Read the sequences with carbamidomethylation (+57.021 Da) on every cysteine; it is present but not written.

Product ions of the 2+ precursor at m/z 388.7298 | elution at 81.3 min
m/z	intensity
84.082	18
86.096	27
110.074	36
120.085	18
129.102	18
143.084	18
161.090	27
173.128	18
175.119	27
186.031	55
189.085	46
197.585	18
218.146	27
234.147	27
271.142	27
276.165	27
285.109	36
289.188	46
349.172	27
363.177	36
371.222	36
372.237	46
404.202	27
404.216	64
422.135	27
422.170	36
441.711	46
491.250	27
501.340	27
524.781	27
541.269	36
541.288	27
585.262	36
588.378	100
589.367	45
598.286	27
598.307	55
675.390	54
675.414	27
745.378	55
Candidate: TSSLVAAK, high, 99%
Mods: none
Calculated monoisotopic mass: 775.4440 Da
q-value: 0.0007
Protein match: Flagellar hook protein FlgE (flgE, P50610)
Location: 292-299
Order not shown by the fragments: L4-V5, A7-K8
Peak assignments: 84.08 imm. K-NH3 | 86.10 imm. L/I | 129.10 y1-H2O | 161.09 a2 | 189.09 b2 | 218.15 y2 | 289.19 y3 | 371.22 y4-NH3 | 501.34 y5 | 541.29 b6-H2O | 588.38 y6 | 675.41 y7

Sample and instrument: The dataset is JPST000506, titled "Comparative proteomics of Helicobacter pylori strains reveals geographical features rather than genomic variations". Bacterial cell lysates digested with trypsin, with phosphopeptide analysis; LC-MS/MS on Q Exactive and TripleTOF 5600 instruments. The sample: organism: Helicobacter pylori. The proteins underwent trypsin digestion.